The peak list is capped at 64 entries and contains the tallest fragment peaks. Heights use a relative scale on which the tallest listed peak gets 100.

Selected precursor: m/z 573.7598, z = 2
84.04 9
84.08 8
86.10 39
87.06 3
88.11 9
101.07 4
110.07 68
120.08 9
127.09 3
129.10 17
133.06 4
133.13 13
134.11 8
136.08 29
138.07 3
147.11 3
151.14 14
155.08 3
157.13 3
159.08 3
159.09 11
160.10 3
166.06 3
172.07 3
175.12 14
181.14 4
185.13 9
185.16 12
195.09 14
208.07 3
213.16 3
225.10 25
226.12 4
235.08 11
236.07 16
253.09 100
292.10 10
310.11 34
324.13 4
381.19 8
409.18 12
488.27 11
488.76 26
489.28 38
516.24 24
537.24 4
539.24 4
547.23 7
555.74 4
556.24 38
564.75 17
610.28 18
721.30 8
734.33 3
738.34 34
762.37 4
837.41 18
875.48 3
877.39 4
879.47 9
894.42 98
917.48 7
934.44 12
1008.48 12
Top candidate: DHGVQAC(cam)FGR
Reliability: firm
Formula: C47H71N17O15S
Monoisotopic mass: 1145.5036 Da
Explained intensity: 57%
Bond coverage: 7 of 9
Protein: Guanine nucleotide-binding protein G(i) subunit alpha-2 (GNAI2, P04899)
Position in protein: 134-143
Stretches of unproven order: C7-G9
Labelled peaks:
- imm. Q-NH3, 84.04
- imm. Q, 101.07
- imm. H, 110.07
- imm. F, 120.08
- y1, 175.12
- int. HG, 195.09
- a2, 225.10
- b2-H2O, 235.08
- b2, 253.09
- b3-H2O, 292.10
- b3, 310.11
- a4, 381.19
- b4, 409.18
- y9++, 516.24
- b5, 537.24
- y4, 539.24
- p-H2O++, 564.75
- y5, 610.28
- y6-NH3, 721.30
- y6, 738.34
- y7, 837.41
- y8-NH3, 877.39
- y8, 894.42

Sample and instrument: The sample was obtained from Homo sapiens. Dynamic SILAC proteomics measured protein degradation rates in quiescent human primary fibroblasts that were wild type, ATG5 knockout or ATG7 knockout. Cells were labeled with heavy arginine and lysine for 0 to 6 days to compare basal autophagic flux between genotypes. MS/MS fragmentation: HCD.